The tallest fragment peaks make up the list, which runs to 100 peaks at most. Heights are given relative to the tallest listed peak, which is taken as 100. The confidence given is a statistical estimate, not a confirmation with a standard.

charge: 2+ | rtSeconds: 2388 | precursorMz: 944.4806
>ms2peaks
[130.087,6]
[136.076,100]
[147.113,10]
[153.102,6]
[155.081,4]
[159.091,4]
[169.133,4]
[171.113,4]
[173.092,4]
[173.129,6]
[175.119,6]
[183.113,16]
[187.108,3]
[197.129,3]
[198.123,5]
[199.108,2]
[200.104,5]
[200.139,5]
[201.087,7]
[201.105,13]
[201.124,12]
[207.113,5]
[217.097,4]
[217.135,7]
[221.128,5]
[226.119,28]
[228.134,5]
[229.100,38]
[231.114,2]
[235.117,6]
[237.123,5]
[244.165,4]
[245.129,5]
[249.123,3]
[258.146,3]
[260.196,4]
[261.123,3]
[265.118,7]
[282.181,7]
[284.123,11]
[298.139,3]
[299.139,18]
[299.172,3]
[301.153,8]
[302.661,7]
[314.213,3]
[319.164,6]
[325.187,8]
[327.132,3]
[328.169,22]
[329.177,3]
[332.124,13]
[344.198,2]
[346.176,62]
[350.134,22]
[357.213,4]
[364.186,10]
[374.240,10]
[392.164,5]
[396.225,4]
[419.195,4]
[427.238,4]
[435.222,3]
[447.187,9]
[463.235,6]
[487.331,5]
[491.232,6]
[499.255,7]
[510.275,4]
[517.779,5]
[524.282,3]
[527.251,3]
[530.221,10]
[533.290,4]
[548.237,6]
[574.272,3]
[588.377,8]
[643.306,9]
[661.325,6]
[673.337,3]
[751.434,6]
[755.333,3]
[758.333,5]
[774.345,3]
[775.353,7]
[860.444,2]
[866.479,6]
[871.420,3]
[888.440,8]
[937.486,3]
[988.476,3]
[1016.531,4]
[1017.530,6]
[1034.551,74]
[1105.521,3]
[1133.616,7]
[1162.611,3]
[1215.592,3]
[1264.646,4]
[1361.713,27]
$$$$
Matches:
1. VTYYPMVPGEYTINLK [99%]
Calculated monoisotopic mass: 1886.9488 Da; Intensity explained: 69%; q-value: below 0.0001; Protein match: Filamin (EmuJ_000859700, A0A068YFL8); Protein's organism: Echinococcus multilocularis
Peaks accounted for: 130.087 -> y1-NH3; 136.076 -> Imm-Y; 147.113 -> y1; 155.081 -> int(PG); 169.133 -> int(VP-CO); 173.129 -> a2; 183.113 -> b2-H2O; 197.129 -> int(VP); 200.139 -> int(IN-CO); 201.105 -> int(PM-CO); 201.124 -> b2; 228.134 -> int(IN); 229.100 -> int(PM); 231.114 -> int(MV); 237.123 -> int(TY-CO); 260.196 -> y2; 261.123 -> int(YP); 265.118 -> int(TY); 284.123 -> int(PGE); 299.139 -> int(YY-CO); 327.132 -> int(YY); 328.169 -> int(PMV); 332.124 -> int(GEY-H2O); 346.176 -> b3-H2O; 350.134 -> int(GEY); 357.213 -> y3-NH3; 364.186 -> b3; 374.240 -> y3; 392.164 -> int(YPM); 447.187 -> int(PGEY); 487.331 -> y4; 491.232 -> int(YPMV); 499.255 -> a4; 517.779 -> y9 2+; 527.251 -> b4; 548.237 -> int(PGEYT); 588.377 -> y5; 751.434 -> y6; 755.333 -> b6; 937.486 -> y8; 1016.531 -> y9-H2O; 1017.530 -> y9-NH3; 1034.551 -> y9; 1133.616 -> y10; 1264.646 -> y11; 1361.713 -> y12

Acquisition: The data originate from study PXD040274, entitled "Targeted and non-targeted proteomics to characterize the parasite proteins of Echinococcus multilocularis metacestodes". Derived from Echinococcus multilocularis. Conditions of this sample: material: metacestode vesicle tissue; method: nanoLC C18, Q Exactive, data-dependent label-free. Cleaved with trypsin. Fragmentation was done with HCD.